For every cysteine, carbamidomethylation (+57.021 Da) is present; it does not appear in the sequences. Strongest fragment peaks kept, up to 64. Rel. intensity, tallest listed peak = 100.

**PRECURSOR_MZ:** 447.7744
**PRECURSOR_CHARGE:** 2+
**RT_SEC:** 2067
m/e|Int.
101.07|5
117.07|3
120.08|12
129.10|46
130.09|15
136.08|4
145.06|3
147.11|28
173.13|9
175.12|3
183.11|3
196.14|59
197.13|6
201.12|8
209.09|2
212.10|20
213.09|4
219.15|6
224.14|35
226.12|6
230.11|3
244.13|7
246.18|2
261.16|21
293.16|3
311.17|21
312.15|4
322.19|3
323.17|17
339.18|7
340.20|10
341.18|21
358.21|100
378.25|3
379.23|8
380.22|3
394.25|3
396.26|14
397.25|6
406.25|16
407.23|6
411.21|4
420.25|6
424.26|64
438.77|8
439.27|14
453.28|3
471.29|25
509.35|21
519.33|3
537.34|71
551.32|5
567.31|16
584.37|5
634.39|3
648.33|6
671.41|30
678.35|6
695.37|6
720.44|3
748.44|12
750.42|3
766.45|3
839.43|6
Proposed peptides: unassigned
Observed mass: 893.534 Da

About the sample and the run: Sample conditions: run type: standard; material: synthetic tryptic peptide pool. The instrument in this experiment was Orbitrap Fusion ETD; ions were fragmented by HCD. Origin: chemical peptide synthesis.